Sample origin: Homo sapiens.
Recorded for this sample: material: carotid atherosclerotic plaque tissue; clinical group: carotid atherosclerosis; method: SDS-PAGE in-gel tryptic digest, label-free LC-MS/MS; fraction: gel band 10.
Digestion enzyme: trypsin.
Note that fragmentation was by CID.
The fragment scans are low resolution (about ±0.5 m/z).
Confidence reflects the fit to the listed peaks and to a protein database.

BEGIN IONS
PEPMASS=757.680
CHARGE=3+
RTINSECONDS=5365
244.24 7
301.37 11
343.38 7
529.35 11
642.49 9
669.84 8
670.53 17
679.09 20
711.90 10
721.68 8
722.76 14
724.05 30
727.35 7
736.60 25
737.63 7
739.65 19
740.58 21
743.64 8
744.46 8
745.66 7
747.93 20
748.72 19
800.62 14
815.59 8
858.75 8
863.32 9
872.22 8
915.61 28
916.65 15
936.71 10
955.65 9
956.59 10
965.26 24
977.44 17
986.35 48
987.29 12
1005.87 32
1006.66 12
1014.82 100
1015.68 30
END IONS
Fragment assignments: 1014.82 b17²⁺ | 1005.87 b17-H2O²⁺ | 915.61 y8 | 736.60 b12²⁺ | 965.26 b16²⁺ | 679.09 b11²⁺ | 916.65 y8 iso1 | 800.62 y7 | 529.35 y4 | 955.65 b8 | 642.49 y5 | 872.22 b15²⁺ | 669.84 b11-H2O²⁺ | 815.59 b14²⁺ | 244.24 y2 | 727.35 b12-H2O²⁺ | 343.38 y3
Putative IDs: {"KC(cam)SYTEDAQC(cam)IDGTIE(cam)VPK": "40%"}
Measured neutral mass: 2270.018 Da